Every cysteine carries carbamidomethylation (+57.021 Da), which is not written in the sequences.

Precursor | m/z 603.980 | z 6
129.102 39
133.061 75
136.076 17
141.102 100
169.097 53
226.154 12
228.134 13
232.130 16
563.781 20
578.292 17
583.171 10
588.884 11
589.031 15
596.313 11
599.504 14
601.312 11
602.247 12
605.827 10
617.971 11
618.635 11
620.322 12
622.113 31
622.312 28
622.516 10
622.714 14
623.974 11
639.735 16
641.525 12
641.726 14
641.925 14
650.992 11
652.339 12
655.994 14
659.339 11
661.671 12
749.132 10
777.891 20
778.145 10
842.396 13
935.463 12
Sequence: APPPEYDKEPKAPDKSATNISTEDSKLIHNLVN
Estimated confidence: low, 60%
Neutral mass: 3617.836 Da
Matched peaks:
133.061,y1
136.076,Imm-Y
141.102,a2
169.097,b2
232.130,y2
596.313,y5
602.247,internal-PPEYD

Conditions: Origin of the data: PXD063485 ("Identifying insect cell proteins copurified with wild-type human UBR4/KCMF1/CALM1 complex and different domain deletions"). The sample was taken from Trichoplusia ni. Sample details: strain: High Five cells; material: purified recombinant human UBR4/KCMF1/CALM1 complex with copurified insect proteins; extract: HisTrap affinity and size-exclusion purification. Proteins were subjected to digestion with Asp-N. Data were collected with HCD fragmentation on Orbitrap Exploris 480.